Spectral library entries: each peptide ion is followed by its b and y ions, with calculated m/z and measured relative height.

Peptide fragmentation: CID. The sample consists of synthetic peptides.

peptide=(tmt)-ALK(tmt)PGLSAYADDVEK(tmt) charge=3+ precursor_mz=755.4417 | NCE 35
301.207: 6.0 [b1+]
376.276: 17.0 [y1+]
386.278: 24.0 [b3++]
414.291: 5.0 [b2+]
463.315: 10.0 [b5++]
505.318: 38.0 [y2+]
519.857: 24.0 [b6++]
563.373: 37.0 [b7++]
598.892: 29.0 [b8++]
604.387: 44.0 [y3+]
613.809: 2.0 [y9++]
680.424: 53.0 [b9++]
715.942: 37.0 [b10++]
719.414: 38.0 [y4+]
771.549: 17.0 [b3+]
773.456: 55.0 [b11++]
830.969: 100.0 [b12++]
834.441: 25.0 [y5+]
880.503: 21.0 [b13++]
905.478: 29.0 [y6+]
926.017: 9.0 [y13++]
945.025: 26.0 [b14++]
982.559: 9.0 [y14++]
1038.708: 4.0 [b6+]
1068.541: 17.0 [y7+]
1125.740: 1.0 [b7+]
1139.578: 6.0 [y8+]
1196.777: 2.0 [b8+]
1226.610: 8.0 [y9+]
1339.694: 1.0 [y10+]
1359.840: 1.0 [b9+]
1396.716: 1.0 [y11+]
1493.769: 10.0 [y12+]

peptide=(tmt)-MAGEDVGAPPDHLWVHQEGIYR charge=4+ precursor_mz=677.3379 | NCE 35
361.211: 2.0 [b1+]
432.248: 3.0 [b2+]
451.266: 3.0 [y3+]
479.918: 1.0 [y11+++]
489.269: 3.0 [b3+]
508.288: 2.0 [y4+]
550.611: 3.0 [y13+++]
582.962: 100.0 [y14+++]
606.641: 5.0 [y15+++]
618.312: 5.0 [b4+]
625.648: 12.0 [y16+++]
637.330: 2.0 [y5+]
647.987: 3.0 [b16+++]
650.844: 4.0 [y10++]
658.671: 11.0 [y17+++]
703.832: 1.0 [b12++]
719.373: 4.0 [y11++]
733.339: 29.0 [b5+]
765.389: 3.0 [y6+]
776.886: 3.0 [y12++]
825.413: 14.0 [y13++]
832.407: 5.0 [b6+]
844.744: 2.0 [b21+++]
853.414: 1.0 [b14++]
873.939: 84.0 [y14++]
889.429: 10.0 [b7+]
902.448: 3.0 [y7+]
909.458: 6.0 [y15++]
937.968: 35.0 [y16++]
960.466: 20.0 [b8+]

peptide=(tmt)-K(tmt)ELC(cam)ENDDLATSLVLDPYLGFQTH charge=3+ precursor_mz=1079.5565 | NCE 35
532.251: 1.0 [y4+]
559.818: 2.0 [b5++]
587.428: 1.0 [b1+]
589.273: 6.0 [y5+]
616.839: 2.0 [b6++]
674.353: 18.0 [b7++]
702.357: 7.0 [y6+]
716.471: 1.0 [b2+]
731.866: 40.0 [b8++]
788.408: 20.0 [b9++]
823.927: 32.0 [b10++]
829.555: 1.0 [b3+]
865.420: 20.0 [y7+]
874.451: 18.0 [b11++]
917.966: 21.0 [b12++]
945.486: 2.0 [y17++]
962.473: 82.0 [y8+]
974.509: 31.0 [b13++]
1024.043: 67.0 [b14++]
1060.021: 1.0 [y19++]
1080.585: 3.0 [b15++]
1118.628: 2.0 [b5+]
1138.098: 100.0 [b16++]
1186.625: 1.0 [b17++]
1190.584: 29.0 [y10+]
1268.156: 4.0 [b18++]
1289.652: 22.0 [y11+]
1324.698: 6.0 [b19++]
1347.698: 3.0 [b7+]
1353.209: 3.0 [b20++]
1402.737: 6.0 [y12+]
1426.743: 3.0 [b21++]
1462.725: 3.0 [b8+]
1489.769: 7.0 [y13+]
1490.773: 4.0 [b22++]
1541.296: 2.0 [b23++]
1575.809: 3.0 [b9+]
1590.816: 6.0 [y14+]
1646.846: 4.0 [b10+]
1661.853: 3.0 [y15+]
1774.937: 2.0 [y16+]
1889.964: 1.0 [y17+]

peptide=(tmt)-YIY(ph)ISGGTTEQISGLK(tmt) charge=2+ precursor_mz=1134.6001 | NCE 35
376.276: 58.0 [y1+]
393.234: 28.0 [b1+]
489.360: 12.0 [y2+]
506.318: 33.0 [b2+]
546.381: 24.0 [y3+]
552.827: 2.0 [y8++]
603.351: 2.0 [y9++]
633.413: 61.0 [y4+]
660.372: 3.0 [y11++]
703.888: 20.0 [y12++]
746.497: 38.0 [y5+]
749.347: 58.0 [b3+]
760.430: 9.0 [y13++]
862.431: 67.0 [b4+]
874.556: 53.0 [y6+]
881.945: 3.0 [y14++]
938.487: 5.0 [y15++]
949.463: 37.0 [b5+]
1003.599: 33.0 [y7+]
1006.485: 42.0 [b6+]
1063.506: 82.0 [b7+]
1104.646: 46.0 [y8+]
1164.554: 4.0 [b8+]
1205.694: 30.0 [y9+]
1262.715: 22.0 [y10+]
1265.602: 3.0 [b9+]
1319.737: 59.0 [y11+]
1394.644: 12.0 [b10+]
1406.769: 100.0 [y12+]
1519.853: 32.0 [y13+]
1522.703: 25.0 [b11+]
1635.787: 43.0 [b12+]
1722.819: 5.0 [b13+]
1762.883: 30.0 [y14+]
1779.840: 6.0 [b14+]
1875.967: 32.0 [y15+]
1892.924: 34.0 [b15+]

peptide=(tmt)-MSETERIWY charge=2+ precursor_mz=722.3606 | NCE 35
361.211: 14.0 [b1+]
368.160: 7.0 [y2+]
434.222: 5.0 [y6++]
448.243: 7.0 [b2+]
481.245: 2.0 [y3+]
482.242: 86.0 [b6++]
538.784: 23.0 [b7++]
542.259: 8.0 [y8++]
577.285: 26.0 [b3+]
631.824: 100.0 [b8++]
637.346: 31.0 [y4+]
678.333: 15.0 [b4+]
766.388: 5.0 [y5+]
807.376: 31.0 [b5+]
867.436: 26.0 [y6+]
963.477: 4.0 [b6+]
996.479: 5.0 [y7+]
1076.561: 5.0 [b7+]
1083.510: 33.0 [y8+]

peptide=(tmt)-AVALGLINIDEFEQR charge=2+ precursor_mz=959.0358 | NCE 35
301.207: 20.5 [b1+]
303.178: 13.6 [y2+]
400.276: 36.4 [b2+]
468.725: 4.5 [y7++]
471.313: 54.5 [b3+]
579.289: 27.3 [y4+]
582.288: 4.5 [y9++]
584.397: 40.9 [b4+]
641.418: 45.5 [b5+]
667.341: 2.3 [y11++]
708.331: 88.6 [y5+]
723.883: 4.5 [y12++]
754.502: 86.4 [b6+]
759.402: 6.8 [y13++]
808.936: 4.5 [y14++]
823.358: 100.0 [y6+]
867.586: 50.0 [b7+]
936.442: 77.3 [y7+]
981.629: 31.8 [b8+]
1050.485: 50.0 [y8+]
1094.714: 20.5 [b9+]
1163.569: 40.9 [y9+]
1209.740: 61.4 [b10+]
1276.653: 27.3 [y10+]
1333.675: 72.7 [y11+]
1338.783: 13.6 [b11+]
1446.759: 29.5 [y12+]
1485.851: 6.8 [b12+]
1517.796: 43.2 [y13+]
1614.894: 15.9 [b13+]
1616.864: 18.2 [y14+]
1742.953: 15.9 [b14+]

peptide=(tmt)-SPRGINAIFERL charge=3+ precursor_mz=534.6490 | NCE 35
285.682: 11.8 [b3++]
288.203: 17.7 [y2+]
317.202: 5.9 [b1+]
427.756: 11.8 [b6++]
463.274: 11.8 [b7++]
519.817: 35.3 [b8++]
564.314: 23.5 [y4+]
593.351: 23.5 [b9++]
643.372: 17.7 [y11++]
657.872: 100.0 [b10++]
677.398: 11.8 [y5+]
748.435: 5.9 [y6+]
862.478: 5.9 [y7+]

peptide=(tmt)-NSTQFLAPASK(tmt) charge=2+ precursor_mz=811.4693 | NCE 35
344.213: 6.0 [b1+]
376.276: 5.0 [y1+]
431.245: 5.0 [b2+]
463.308: 11.0 [y2+]
532.293: 8.0 [b3+]
534.345: 4.0 [y3+]
631.398: 100.0 [y4+]
660.351: 30.0 [b4+]
702.435: 44.0 [y5+]
815.519: 1.0 [y6+]
920.504: 44.0 [b6+]
962.587: 14.0 [y7+]
991.541: 60.0 [b7+]
1090.646: 5.0 [y8+]
1159.631: 5.0 [b9+]
1191.693: 4.0 [y9+]
1246.663: 3.0 [b10+]
1278.725: 4.0 [y10+]

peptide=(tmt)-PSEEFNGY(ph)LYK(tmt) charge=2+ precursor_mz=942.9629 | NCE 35
376.276: 56.0 [y1+]
414.255: 9.0 [b2+]
539.339: 27.0 [y2+]
543.298: 38.0 [b3+]
607.296: 2.0 [y7++]
652.423: 22.0 [y3+]
671.818: 4.0 [y8++]
672.340: 52.0 [b4+]
779.855: 1.0 [y10++]
819.409: 36.0 [b5+]
895.453: 52.0 [y4+]
933.452: 100.0 [b6+]
952.474: 31.0 [y5+]
990.473: 12.0 [b7+]
1066.517: 27.0 [y6+]
1213.586: 36.0 [y7+]
1233.503: 20.0 [b8+]
1342.628: 10.0 [y8+]
1346.587: 21.0 [b9+]
1471.671: 2.0 [y9+]
1509.650: 36.0 [b10+]
1558.703: 7.0 [y10+]

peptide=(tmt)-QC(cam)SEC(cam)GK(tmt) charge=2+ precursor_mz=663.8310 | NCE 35
358.229: 57.1 [b1+]
376.276: 44.7 [y1+]
433.297: 41.1 [y2+]
485.220: 10.7 [y6++]
518.259: 30.3 [b2+]
593.328: 100.0 [y3+]
605.291: 60.7 [b3+]
722.370: 26.8 [y4+]
734.334: 46.4 [b4+]
809.402: 57.1 [y5+]
894.365: 19.6 [b5+]
951.386: 21.4 [b6+]
969.433: 85.7 [y6+]

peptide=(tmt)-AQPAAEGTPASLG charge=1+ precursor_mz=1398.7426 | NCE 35
429.266: 15.0 [b2+]
444.245: 3.0 [y5+]
526.319: 4.0 [b3+]
597.356: 19.0 [b4+]
668.393: 24.0 [b5+]
797.435: 52.0 [b6+]
802.394: 1.0 [y9+]
854.457: 24.0 [b7+]
955.505: 100.0 [b8+]
970.484: 20.0 [y11+]
1052.557: 2.0 [b9+]
1123.594: 26.0 [b10+]
1210.627: 32.0 [b11+]
1323.711: 36.0 [b12+]

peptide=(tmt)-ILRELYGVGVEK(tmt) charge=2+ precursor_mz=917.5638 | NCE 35
343.254: 18.0 [b1+]
376.276: 82.0 [y1+]
456.338: 10.0 [b2+]
505.318: 41.0 [y2+]
509.318: 1.0 [b6++]
537.829: 4.0 [b7++]
547.326: 1.0 [y8++]
587.363: 5.0 [b8++]
604.387: 12.0 [y3+]
611.848: 1.0 [y9++]
612.439: 20.0 [b3+]
615.874: 11.0 [b9++]
661.408: 100.0 [y4+]
665.408: 8.0 [b10++]
689.898: 11.0 [y10++]
729.930: 33.0 [b11++]
741.482: 24.0 [b4+]
746.440: 13.0 [y11++]
760.477: 24.0 [y5+]
817.498: 72.0 [y6+]
854.566: 19.0 [b5+]
980.561: 42.0 [y7+]
1017.629: 34.0 [b6+]
1074.651: 19.0 [b7+]
1093.646: 40.0 [y8+]
1173.719: 51.0 [b8+]
1222.688: 38.0 [y9+]
1230.741: 21.0 [b9+]
1329.809: 27.0 [b10+]
1378.789: 7.0 [y10+]
1458.852: 97.0 [b11+]
1491.873: 10.0 [y11+]

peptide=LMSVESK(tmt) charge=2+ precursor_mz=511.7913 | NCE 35
245.132: 19.0 [b2+]
332.164: 12.0 [b3+]
346.213: 2.0 [y4++]
376.276: 35.0 [y1+]
389.729: 20.0 [y5++]
431.232: 10.0 [b4+]
455.249: 10.0 [y6++]
463.308: 75.0 [y2+]
560.275: 15.0 [b5+]
592.350: 100.0 [y3+]
647.307: 7.0 [b6+]
691.419: 18.0 [y4+]
778.451: 74.0 [y5+]

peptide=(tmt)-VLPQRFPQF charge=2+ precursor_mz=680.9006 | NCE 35
294.145: 1.0 [y2+]
329.239: 46.0 [b1+]
391.198: 14.0 [y3+]
411.716: 2.0 [y6++]
412.271: 27.0 [b5++]
442.323: 53.0 [b2+]
485.805: 13.0 [b6++]
516.785: 1.0 [y8++]
534.332: 6.0 [b7++]
538.266: 7.0 [y4+]
539.375: 2.0 [b3+]
598.361: 32.0 [b8++]
667.434: 6.0 [b4+]
694.367: 4.0 [y5+]
822.426: 3.0 [y6+]
823.535: 9.0 [b5+]
919.478: 100.0 [y7+]
970.604: 7.0 [b6+]
1032.562: 55.0 [y8+]